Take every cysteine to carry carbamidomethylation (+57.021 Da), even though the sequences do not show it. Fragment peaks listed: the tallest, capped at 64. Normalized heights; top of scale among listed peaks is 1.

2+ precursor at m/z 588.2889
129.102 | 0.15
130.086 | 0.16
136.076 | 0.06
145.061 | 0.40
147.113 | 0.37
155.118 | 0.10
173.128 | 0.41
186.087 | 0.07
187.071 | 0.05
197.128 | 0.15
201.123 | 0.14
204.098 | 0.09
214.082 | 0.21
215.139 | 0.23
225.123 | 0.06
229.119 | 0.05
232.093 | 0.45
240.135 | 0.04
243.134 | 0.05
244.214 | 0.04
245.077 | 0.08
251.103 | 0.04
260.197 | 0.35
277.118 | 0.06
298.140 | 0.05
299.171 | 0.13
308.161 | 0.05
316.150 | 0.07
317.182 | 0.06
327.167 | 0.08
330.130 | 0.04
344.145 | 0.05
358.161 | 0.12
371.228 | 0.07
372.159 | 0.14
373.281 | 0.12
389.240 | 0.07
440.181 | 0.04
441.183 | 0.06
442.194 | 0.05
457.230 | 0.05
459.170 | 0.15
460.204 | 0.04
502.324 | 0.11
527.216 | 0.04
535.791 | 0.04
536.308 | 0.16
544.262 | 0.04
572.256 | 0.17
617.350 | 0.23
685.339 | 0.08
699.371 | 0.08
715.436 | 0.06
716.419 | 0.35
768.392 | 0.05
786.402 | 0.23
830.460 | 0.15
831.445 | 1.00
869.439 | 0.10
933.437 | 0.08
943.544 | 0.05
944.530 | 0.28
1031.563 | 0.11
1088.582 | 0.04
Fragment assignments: y1 at 147.113 | y2 at 260.197 | y3 at 389.240 | y4 at 536.308 | y5 at 699.371 | y6 at 786.402 | y7 at 933.437 | b2 at 243.134 | y1-H2O at 129.102 | y1-NH3 at 130.086 | y3-H2O at 371.228 | y6-H2O at 768.392 | y7-CH4SO at 869.439 | b2-H2O at 225.123 | b3-H2O at 372.159 | a2 at 215.139 | internal YFE at 440.181 | internal SYFE at 527.216 | immonium Y at 136.076
Rank 1: ELM[+15.9949]SYFELK
Assignment confidence: 0.99
Modifications: oxidation on M3; Elemental formula: C54H82N10O17S; Calculated monoisotopic mass: 1174.5580 Da; Intensity explained: 29%; Backbone bonds with an ion: 7 of 8; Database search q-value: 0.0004; Organism: Entamoeba histolytica; Precursor neutral mass: 1174.563 Da; Order not shown by the fragments: E1-L2

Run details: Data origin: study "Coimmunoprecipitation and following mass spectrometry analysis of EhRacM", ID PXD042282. Species of origin: Entamoeba histolytica HM-1:IMSS. The study asks which proteins bind the Rho small GTPase EhRacM, a negative regulator of macropinocytosis in Entamoeba histolytica. HA-tagged EhRacM and an empty HA vector (mock) were expressed in trophozoites, crosslinked, and immunoprecipitated with anti-HA. Three independent co-IP pairs were analysed by shotgun proteomics. Sample conditions: strain: HM-1:IMSS; material: trophozoites; genotype: HA-EhRacM overexpression; treatment: DSP crosslinking; medium: BIS medium; extract: anti-HA co-immunoprecipitation eluate. The proteins were cleaved with trypsin. The data come from Orbitrap Fusion Lumos.